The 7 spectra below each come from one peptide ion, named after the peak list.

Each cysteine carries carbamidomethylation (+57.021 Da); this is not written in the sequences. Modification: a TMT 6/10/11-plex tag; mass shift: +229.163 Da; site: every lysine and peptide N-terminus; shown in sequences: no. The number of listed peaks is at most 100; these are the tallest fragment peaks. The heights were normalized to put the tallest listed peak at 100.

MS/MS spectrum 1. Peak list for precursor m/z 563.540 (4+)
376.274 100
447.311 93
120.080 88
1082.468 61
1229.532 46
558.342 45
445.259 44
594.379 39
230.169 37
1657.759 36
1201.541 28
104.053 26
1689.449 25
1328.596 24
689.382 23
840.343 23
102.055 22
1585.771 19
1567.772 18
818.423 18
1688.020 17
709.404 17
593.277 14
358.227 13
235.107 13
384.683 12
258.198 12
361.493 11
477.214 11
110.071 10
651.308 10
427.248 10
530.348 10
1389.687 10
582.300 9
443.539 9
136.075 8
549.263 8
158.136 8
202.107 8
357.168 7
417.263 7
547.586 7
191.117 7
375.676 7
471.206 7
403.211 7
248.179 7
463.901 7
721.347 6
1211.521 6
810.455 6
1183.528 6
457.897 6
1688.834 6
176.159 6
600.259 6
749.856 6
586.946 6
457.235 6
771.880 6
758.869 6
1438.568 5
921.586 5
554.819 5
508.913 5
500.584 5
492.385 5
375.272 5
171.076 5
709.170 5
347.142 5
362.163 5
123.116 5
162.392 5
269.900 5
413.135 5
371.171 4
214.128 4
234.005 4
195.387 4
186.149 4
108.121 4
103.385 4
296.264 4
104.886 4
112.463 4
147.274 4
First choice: QSLMEPEFVLTDFAK plus a calcium ion in place of two protons (+37.947 Da), site not determined [90%]
Species: Nematostella vectensis
Fragment annotation:
376.27 → y1
447.31 → y2
120.08 → imm(F)
1082.47 → b7
1229.53 → b8
558.34 → b3
445.26 → b2
594.38 → y3
230.17 → intact tag
1657.76 → b12
1201.54 → a8
104.05 → imm(M)
1328.60 → b9
689.38 → b4
102.06 → imm(E)
818.42 → b5
709.40 → y4
358.23 → b1
427.25 → b2-H2O
530.35 → a3
417.26 → a2
1211.52 → b8-H2O
810.46 → y5

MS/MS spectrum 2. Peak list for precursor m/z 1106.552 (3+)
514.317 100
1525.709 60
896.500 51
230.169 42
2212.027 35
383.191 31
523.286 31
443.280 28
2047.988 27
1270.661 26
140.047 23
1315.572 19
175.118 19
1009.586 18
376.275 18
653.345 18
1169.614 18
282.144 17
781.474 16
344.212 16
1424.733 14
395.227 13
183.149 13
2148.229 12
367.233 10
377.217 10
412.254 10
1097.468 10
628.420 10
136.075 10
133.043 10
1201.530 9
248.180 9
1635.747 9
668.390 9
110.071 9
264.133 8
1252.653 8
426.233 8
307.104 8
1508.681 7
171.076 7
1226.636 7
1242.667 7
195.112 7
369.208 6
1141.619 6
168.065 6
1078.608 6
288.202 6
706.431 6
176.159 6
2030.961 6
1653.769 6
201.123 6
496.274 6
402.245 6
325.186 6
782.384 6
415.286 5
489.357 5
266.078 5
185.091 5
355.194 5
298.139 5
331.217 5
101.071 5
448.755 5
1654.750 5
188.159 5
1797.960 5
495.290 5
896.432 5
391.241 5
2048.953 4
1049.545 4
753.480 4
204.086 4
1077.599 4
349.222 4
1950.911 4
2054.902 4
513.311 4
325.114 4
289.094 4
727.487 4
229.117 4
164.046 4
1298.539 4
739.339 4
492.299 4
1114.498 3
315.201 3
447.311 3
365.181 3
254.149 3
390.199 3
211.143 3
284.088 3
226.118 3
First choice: NVAPGLDLCTPPSLQPINSW[Dioxidation]NEGGHNLR [90%]
Mods: dioxidation on W20
Calculated monoisotopic mass: 3316.6462 Da
Bonds covered: 20 of 27
Species: Nematostella vectensis
Order not fixed by the main ion series: P4-G5, P11-L14, P16-I17, G23-H25
Fragment annotation:
514.32 → b3
1525.71 → y13
896.50 → b7
230.17 → intact tag
383.19 → internal-PGLD
523.29 → internal-PPSLQ
443.28 → b2
2047.99 → y18
1270.66 → b10
1315.57 → y11
175.12 → y1
1009.59 → b8
653.35 → y6
1169.61 → b9
282.14 → internal-PPS
781.47 → b6
344.21 → b1
395.23 → internal-PPSL
183.15 → internal-PI-CO
1097.47 → y9-NH3
133.04 → imm(C(cam))
1201.53 → y10
1635.75 → y14-H2O
668.39 → b5
110.07 → imm(H)
264.13 → internal-PPS-H2O
1252.65 → b10-H2O
426.23 → internal-PSLQ
1508.68 → y13-NH3
1242.67 → a10
195.11 → internal-PP
1141.62 → a9
288.20 → y2
2030.96 → y18-NH3
1653.77 → y14
201.12 → internal-SL
496.27 → internal-PGLDL
402.25 → y3
325.19 → internal-PIN
782.38 → y7
415.29 → a2
185.09 → internal-PS
101.07 → imm(Q)
896.43 → y8
753.48 → a6
229.12 → internal-LD
1298.54 → y11-NH3
1114.50 → y9
211.14 → internal-PI
226.12 → internal-QP

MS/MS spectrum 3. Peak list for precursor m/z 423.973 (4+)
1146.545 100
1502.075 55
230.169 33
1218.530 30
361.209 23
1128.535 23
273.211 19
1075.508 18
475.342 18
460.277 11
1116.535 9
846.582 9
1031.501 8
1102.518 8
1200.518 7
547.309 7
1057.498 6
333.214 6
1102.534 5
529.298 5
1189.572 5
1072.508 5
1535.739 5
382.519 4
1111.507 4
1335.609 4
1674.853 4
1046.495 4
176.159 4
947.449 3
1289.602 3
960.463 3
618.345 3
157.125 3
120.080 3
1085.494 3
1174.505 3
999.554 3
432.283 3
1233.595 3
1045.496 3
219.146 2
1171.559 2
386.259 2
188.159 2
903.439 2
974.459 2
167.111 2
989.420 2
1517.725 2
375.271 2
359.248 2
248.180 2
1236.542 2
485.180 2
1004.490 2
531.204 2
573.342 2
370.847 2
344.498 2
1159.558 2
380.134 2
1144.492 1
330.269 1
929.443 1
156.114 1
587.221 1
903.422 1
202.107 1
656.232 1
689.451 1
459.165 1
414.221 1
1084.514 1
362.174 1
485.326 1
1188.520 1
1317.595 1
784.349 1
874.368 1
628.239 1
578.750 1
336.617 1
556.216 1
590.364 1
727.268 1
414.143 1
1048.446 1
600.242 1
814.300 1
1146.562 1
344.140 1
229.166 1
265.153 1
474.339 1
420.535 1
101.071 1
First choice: MVSAATFQDVK, carrying a calcium ion in place of two protons (+37.947 Da) at an undetermined site [90%]
Species: Nematostella vectensis
Fragment annotation:
230.17 → intact tag
1218.53 → b9
361.21 → b1
475.34 → y2
460.28 → b2
1200.52 → b9-H2O
547.31 → b3
333.21 → a1
529.30 → b3-H2O
1289.60 → a10
618.35 → b4
120.08 → imm(F)
432.28 → a2
1233.60 → y9
903.44 → y5
359.25 → y1-NH3
1004.49 → y6
1317.60 → b10
1146.56 → y8
101.07 → imm(Q)

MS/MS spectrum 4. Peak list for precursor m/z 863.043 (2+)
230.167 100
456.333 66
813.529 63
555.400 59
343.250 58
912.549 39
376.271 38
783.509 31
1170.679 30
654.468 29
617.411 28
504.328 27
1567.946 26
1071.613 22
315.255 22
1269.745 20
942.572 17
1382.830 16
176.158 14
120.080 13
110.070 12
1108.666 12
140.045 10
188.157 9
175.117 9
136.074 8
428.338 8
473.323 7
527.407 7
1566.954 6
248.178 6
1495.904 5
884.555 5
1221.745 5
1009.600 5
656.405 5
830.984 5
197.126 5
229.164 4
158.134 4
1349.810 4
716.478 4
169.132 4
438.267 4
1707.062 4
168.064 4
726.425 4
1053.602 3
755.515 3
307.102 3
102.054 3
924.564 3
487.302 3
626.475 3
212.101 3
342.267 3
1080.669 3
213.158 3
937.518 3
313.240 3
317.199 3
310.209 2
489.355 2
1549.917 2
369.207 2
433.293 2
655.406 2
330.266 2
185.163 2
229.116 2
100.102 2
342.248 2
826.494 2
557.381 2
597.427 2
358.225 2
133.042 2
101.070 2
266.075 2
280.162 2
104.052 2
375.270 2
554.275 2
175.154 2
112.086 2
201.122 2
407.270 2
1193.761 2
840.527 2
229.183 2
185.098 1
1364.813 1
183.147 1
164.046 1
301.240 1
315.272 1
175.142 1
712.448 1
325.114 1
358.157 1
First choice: LLVVEEPVLQK [99%]
Mods: only the fixed ones
Calculated monoisotopic mass: 1724.0854 Da
Bonds covered: 10 of 10
Species: Nematostella vectensis
Order not fixed by the main ion series: none
Fragment annotation:
230.17 → intact tag
456.33 → b2
813.53 → y5
555.40 → b3
343.25 → b1
912.55 → b6
376.27 → y1
783.51 → b5
1170.68 → y8
654.47 → b4
617.41 → y3
504.33 → y2
1071.61 → y7
315.26 → a1
1269.75 → y9
942.57 → y6
1382.83 → y10
1108.67 → b8
428.34 → a2
527.41 → a3
884.56 → a6
1221.75 → b9
1009.60 → b7
197.13 → internal-PV
1349.81 → b10
716.48 → y4
169.13 → internal-PV-CO
438.27 → internal-PVLQ
1053.60 → y7-H2O
755.52 → a5
102.05 → imm(E)
924.56 → y6-H2O
487.30 → y2-NH3
626.48 → a4
1080.67 → a8
213.16 → internal-LV
310.21 → internal-PVL
185.16 → internal-LV-CO
229.12 → internal-VE
101.07 → imm(Q)
201.12 → internal-VE-CO
407.27 → y5^2
1193.76 → a9
1364.81 → y10-H2O
358.16 → internal-VEE

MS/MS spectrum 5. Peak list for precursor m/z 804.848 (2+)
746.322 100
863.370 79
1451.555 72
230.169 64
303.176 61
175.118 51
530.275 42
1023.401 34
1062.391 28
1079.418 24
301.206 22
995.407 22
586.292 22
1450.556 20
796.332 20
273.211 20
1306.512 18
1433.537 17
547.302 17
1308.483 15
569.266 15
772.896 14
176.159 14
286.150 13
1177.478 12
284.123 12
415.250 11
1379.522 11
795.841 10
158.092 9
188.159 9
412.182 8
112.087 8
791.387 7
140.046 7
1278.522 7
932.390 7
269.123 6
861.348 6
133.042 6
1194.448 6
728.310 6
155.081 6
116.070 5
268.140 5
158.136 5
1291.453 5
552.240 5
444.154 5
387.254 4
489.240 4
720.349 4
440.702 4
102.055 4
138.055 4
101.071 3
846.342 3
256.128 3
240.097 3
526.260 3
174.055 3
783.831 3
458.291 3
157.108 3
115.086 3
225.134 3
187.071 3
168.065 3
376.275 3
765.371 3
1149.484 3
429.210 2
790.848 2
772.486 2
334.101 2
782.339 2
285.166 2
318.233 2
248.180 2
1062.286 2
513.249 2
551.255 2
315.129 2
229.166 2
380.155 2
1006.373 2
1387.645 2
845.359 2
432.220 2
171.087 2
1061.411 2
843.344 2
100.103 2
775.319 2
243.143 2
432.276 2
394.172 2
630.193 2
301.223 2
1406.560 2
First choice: ANDW[Dioxidation]DCPGEQR [90%]
Mods: dioxidation on W4
Calculated monoisotopic mass: 1607.6837 Da
Bonds covered: 10 of 10
Species: Nematostella vectensis
Order not fixed by the main ion series: none
Fragment annotation:
746.32 → y6
863.37 → b5
230.17 → intact tag
303.18 → y2
175.12 → y1
530.28 → b3
1023.40 → b6
1062.39 → y8-NH3
1079.42 → y8
301.21 → b1
995.41 → a6
586.29 → y5
796.33 → precursor-NH3^2
273.21 → a1
1306.51 → b9
1308.48 → y10
569.27 → y5-NH3
286.15 → y2-NH3
1177.48 → b8
284.12 → internal-PGE
415.25 → b2
795.84 → precursor-H2O^2
158.09 → y1-NH3
412.18 → internal-PGEQ
112.09 → imm(R-NH3)
1278.52 → a9
861.35 → y7
133.04 → imm(C(cam))
1194.45 → y9
728.31 → y6-H2O
155.08 → internal-PG
1291.45 → y10-NH3
444.15 → internal-CPGE
387.25 → a2
489.24 → y4
102.06 → imm(E)
101.07 → imm(Q)
846.34 → b5-NH3
157.11 → y1-H2O
187.07 → internal-GE
1149.48 → a8
334.10 → internal-DW[Dioxidation]
285.17 → y2-H2O
513.25 → b3-NH3
315.13 → internal-GEQ
1006.37 → b6-NH3
845.36 → b5-H2O
432.22 → y3
1061.41 → y8-H2O
843.34 → y7-H2O

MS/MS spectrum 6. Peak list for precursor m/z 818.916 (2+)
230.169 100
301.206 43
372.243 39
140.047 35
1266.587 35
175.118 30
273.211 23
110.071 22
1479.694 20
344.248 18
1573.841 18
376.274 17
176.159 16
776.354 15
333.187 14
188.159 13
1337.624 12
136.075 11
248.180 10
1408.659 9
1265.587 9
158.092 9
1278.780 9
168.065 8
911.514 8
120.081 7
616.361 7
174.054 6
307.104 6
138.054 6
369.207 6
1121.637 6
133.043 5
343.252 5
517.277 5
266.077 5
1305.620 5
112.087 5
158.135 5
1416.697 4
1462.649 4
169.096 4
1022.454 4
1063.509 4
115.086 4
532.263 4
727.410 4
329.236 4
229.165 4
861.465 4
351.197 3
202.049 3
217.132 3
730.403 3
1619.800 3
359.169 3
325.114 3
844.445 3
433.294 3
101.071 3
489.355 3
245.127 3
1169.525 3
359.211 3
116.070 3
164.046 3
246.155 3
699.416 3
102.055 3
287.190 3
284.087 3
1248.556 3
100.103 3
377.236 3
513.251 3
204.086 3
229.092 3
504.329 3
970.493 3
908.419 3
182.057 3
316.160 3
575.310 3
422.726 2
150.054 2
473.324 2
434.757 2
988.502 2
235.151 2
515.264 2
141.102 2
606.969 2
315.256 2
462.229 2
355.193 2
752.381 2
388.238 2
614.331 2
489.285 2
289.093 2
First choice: AAPFNNW[Dioxidation]LESAR [90%]
Mods: dioxidation on W7
Calculated monoisotopic mass: 1635.8208 Da
Bonds covered: 10 of 11
Order not fixed by the main ion series: P3-F4
Fragment annotation:
230.17 → intact tag
301.21 → b1
372.24 → b2
175.12 → y1
273.21 → a1
344.25 → a2
776.35 → y6-NH3
333.19 → y3
1265.59 → y10
158.09 → y1-NH3
120.08 → imm(F)
616.36 → b4
112.09 → imm(R-NH3)
730.40 → b5
359.17 → internal-PFN
844.45 → b6
246.16 → y2
102.06 → imm(E)
1248.56 → y10-NH3
316.16 → y3-NH3
575.31 → y5
462.23 → y4

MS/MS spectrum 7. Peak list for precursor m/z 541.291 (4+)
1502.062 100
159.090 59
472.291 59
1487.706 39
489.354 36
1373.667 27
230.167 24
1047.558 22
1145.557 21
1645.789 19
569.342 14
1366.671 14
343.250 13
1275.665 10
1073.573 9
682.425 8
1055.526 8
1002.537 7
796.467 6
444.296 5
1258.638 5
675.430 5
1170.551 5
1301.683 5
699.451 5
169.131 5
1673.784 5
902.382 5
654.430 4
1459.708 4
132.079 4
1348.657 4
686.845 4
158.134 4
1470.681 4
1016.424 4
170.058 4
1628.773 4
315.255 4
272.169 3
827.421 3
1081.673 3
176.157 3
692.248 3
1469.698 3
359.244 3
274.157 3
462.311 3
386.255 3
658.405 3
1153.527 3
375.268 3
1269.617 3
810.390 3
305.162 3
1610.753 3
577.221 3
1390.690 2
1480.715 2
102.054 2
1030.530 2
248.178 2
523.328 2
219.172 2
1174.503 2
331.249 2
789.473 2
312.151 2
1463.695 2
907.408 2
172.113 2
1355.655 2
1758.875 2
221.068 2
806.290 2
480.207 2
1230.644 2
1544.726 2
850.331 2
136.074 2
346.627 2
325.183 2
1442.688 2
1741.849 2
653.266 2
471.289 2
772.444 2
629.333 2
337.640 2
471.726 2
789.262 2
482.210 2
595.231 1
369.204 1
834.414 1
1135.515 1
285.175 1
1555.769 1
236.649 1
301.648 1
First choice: LEPLNPVDLDNWIK with a calcium ion in place of two protons (+37.947 Da) (unlocalised) [90%]
Species: Nematostella vectensis
Fragment annotation:
159.09 → imm(W)
472.29 → b2
1487.71 → b11
489.35 → y2
1373.67 → b10
230.17 → intact tag
1145.56 → b8
1645.79 → a12
569.34 → b3
1366.67 → y9
343.25 → b1
682.43 → b4
796.47 → b5
444.30 → a2
1258.64 → b9
675.43 → y3
1170.55 → y7
1673.78 → b12
654.43 → a4
1459.71 → a11
1348.66 → y9-H2O
1470.68 → b11-NH3
315.26 → a1
692.25 → internal-PVD[Cation:Ca]LDN
1469.70 → b11-H2O
359.24 → y1-NH3
658.41 → y3-NH3
1153.53 → y7-NH3
1269.62 → y8
1480.72 → y10
102.05 → imm(E)
789.47 → y4
1463.70 → y10-NH3
1355.66 → b10-H2O
1230.64 → a9
325.18 → internal-PLN
772.44 → y4-NH3

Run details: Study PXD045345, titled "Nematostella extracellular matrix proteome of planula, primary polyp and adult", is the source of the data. Sample source (organism): Nematostella vectensis. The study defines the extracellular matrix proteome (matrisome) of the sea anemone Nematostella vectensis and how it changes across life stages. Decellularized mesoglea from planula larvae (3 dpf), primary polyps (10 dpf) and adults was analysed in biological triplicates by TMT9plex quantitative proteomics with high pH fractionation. The peptides result from digestion with trypsin. Analysis was carried out on Q Exactive.